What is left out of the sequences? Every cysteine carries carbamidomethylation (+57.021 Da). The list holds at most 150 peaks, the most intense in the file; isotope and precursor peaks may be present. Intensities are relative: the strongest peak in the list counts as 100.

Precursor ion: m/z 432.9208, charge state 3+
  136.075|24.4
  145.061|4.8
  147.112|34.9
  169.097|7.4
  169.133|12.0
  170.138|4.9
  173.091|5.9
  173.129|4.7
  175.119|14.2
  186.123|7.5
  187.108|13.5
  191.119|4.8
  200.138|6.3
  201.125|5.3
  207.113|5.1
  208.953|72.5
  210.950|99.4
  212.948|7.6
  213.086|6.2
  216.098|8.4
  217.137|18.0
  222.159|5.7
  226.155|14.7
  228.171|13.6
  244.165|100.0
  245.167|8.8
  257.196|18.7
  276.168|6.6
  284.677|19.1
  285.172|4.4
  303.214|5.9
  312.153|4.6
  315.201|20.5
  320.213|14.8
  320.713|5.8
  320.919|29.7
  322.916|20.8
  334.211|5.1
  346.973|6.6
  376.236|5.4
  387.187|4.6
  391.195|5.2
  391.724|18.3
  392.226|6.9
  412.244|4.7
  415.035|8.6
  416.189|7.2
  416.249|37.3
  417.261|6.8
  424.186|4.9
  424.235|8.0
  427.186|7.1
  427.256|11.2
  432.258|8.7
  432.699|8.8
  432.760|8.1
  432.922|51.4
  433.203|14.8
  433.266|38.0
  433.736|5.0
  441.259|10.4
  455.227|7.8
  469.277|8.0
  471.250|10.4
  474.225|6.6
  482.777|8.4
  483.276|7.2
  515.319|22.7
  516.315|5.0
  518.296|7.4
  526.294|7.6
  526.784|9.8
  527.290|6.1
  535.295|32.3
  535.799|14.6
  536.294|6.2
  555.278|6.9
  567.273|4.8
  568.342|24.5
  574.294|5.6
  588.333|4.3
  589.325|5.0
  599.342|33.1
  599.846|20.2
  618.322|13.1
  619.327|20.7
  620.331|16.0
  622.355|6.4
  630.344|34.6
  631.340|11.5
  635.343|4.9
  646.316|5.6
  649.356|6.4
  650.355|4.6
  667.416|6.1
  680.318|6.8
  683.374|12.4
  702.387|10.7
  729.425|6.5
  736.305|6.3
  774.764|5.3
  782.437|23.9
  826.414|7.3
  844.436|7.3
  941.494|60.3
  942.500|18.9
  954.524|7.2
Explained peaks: 147.11 y1 | 244.17 y2 | 315.20 y3 | 416.25 y4 | 515.32 y5 | 630.34 y6 | 729.43 y7 | 844.44 y8 | 941.49 y9 | 471.25 y9²⁺ | 535.30 y10²⁺ | 599.34 y11²⁺ | 228.17 b2 | 568.34 b5 | 284.68 b5²⁺ | 667.42 b6 | 334.21 b6²⁺ | 782.44 b7 | 391.72 b7²⁺ | 441.26 b8²⁺ | 226.16 y2-H2O | 526.29 y10-H2O²⁺ | 526.78 y10-NH3²⁺ | 276.17 b5-NH3²⁺ | 482.78 b9-H2O²⁺ | 518.30 b10-H2O²⁺ | 432.92 precursor³⁺ | 169.10 int AP | 173.09 int TA | 173.13 int VT-CO | 201.13 int VT | 213.09 int PD | 257.20 int KK | 312.15 int PDV | 387.19 int DVTA | 469.28 int KKPD | 245.17 y2 13C | 392.23 b7²⁺ 13C | 483.28 b9-H2O²⁺ 13C | 527.29 y10-NH3²⁺ 13C | 535.80 y10²⁺ 13C | 599.85 y11²⁺ 13C | 942.50 y9 13C
Proposed sequence: VKKPDVDVTAPK
Estimated probability: 99%
Modifications: none
Theoretical neutral mass: 1295.7449 Da
Mass error: -3.3 ppm
Matched intensity: 51%
Bond coverage: 11 of 11
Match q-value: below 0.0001
Order taken from the database: none

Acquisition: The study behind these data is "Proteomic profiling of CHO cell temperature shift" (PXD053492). Sample origin: Cricetulus griseus. Experimental condition: strain: CHO-K1 (monoclonal antibody producing); material: cells; medium: SFM-II; treatment: temperature shift to 31 °C. The proteins underwent trypsin digestion. Run on Orbitrap Eclipse, fragmented with HCD.